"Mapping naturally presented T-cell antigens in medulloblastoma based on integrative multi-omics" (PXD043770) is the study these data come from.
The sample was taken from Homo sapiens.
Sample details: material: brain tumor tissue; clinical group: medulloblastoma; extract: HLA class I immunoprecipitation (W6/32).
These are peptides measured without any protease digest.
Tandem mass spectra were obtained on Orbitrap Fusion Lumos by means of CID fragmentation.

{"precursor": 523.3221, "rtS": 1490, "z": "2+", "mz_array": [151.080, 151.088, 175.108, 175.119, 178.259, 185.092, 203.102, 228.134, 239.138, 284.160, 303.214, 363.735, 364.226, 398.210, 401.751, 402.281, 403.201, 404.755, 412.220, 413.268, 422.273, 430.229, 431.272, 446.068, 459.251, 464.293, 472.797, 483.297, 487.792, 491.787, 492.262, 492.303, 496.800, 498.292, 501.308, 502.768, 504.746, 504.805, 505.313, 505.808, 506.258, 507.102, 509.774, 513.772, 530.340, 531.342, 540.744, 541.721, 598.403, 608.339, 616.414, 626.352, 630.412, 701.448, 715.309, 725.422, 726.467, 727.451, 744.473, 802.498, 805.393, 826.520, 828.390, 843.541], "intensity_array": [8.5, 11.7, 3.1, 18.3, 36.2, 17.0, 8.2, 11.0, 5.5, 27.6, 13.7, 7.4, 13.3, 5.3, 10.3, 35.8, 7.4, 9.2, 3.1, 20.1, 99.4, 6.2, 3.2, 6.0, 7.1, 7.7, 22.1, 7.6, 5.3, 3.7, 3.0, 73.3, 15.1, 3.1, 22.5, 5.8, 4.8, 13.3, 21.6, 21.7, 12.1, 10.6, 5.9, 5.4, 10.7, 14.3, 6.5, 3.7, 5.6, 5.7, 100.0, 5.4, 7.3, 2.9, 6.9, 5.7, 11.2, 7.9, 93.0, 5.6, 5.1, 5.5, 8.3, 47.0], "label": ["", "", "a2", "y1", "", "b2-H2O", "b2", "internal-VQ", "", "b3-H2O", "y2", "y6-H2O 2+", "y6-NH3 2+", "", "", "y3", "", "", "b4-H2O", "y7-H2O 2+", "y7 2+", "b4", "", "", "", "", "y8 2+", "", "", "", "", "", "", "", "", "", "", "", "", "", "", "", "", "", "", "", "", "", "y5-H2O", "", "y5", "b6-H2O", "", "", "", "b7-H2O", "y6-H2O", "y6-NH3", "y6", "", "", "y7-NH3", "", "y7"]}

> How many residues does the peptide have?
Residue count: 9.

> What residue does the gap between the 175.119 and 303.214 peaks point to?
The gap is 128.095, which matches lysine (K), residue mass 128.095.

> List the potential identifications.
TTVQTIVKR
Confidence in the match: almost certain
Next best: none

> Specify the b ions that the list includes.
b2 and b4.